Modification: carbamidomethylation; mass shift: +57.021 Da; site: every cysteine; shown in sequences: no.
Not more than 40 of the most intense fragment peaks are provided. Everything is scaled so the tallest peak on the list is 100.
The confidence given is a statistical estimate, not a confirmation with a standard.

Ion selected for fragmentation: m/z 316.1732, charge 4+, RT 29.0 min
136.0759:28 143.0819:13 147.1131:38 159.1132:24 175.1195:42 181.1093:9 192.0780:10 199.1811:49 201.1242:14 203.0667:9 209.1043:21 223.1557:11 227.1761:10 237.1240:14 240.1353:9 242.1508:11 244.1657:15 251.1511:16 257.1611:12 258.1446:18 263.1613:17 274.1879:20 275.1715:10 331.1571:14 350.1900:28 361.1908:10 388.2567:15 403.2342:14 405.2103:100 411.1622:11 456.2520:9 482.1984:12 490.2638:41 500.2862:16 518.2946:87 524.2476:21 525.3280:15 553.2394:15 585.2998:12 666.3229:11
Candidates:
1. AAAHSDALHIQK, probability 99%
Mods: none
Elemental formula: C54H88N18O17
Calculated monoisotopic mass: 1260.6575 Da
Precursor error: +4.9 ppm
Intensity explained: 21%
Backbone bonds with an ion: 8 of 11
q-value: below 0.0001
Order not fixed by the main ion series: S5-D6, A7-L8
Peak assignments: b2+ at 143.0819, y1+ at 147.1131, y2-H2O+ at 257.1611, y2-NH3+ at 258.1446, y4++ at 263.1613, y2+ at 275.1715, y9+++ at 350.1900, y3+ at 388.2567, y8++ at 456.2520, b6+ at 553.2394

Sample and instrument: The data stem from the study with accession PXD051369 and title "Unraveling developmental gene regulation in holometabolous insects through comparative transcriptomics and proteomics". The sample originates from Bombyx mori. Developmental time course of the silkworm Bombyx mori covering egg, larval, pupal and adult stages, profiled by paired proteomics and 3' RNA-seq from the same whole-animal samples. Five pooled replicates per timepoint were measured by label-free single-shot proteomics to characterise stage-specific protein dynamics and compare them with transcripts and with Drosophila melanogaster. Sample details: material: whole animal; time: pupa, day 3 post-pupation; stage: pupa. Digested with trypsin. Peptides were fragmented with HCD and the spectra were recorded on Orbitrap Exploris 480.